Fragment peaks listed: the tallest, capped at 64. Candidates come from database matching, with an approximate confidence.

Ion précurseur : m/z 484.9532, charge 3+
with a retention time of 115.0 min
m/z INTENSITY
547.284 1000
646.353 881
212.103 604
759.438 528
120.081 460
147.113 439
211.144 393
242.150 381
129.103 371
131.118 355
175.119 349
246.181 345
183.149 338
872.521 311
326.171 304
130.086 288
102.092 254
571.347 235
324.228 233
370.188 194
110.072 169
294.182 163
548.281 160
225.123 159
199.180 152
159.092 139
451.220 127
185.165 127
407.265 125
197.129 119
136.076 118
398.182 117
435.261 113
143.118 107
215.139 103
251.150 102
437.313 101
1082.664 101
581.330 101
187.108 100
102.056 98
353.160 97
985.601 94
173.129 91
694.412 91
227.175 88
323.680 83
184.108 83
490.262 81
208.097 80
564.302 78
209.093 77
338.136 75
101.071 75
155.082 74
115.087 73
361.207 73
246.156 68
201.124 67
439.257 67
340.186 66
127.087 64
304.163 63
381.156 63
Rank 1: LQEPLLLVGK(+58.01)ER
Confidence: 75%
Other contenders: another sequence or form (25%)
Explained peaks: immonium Q = 101.071; immonium E = 102.056; y1 = 175.119; b2-NH3 = 225.123; b2 = 242.150; y2 = 304.163; y5++ = 323.680; int PLL = 324.228; int EPL = 340.186; int PLLL = 437.313; b4-NH3 = 451.220; y3 = 490.262; y4 = 547.284; b5-NH3 = 564.302; b5 = 581.330; y5 = 646.353; b6 = 694.412; y6 = 759.438; y7 = 872.521; y8 = 985.601; y9 = 1082.664

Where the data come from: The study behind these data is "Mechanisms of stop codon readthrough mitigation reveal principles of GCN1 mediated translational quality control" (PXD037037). Species listed for the study: Caenorhabditis elegans and Homo sapiens. The digest was prepared with trypsin. Recorded with HCD fragmentation (instrument: Q Exactive HF).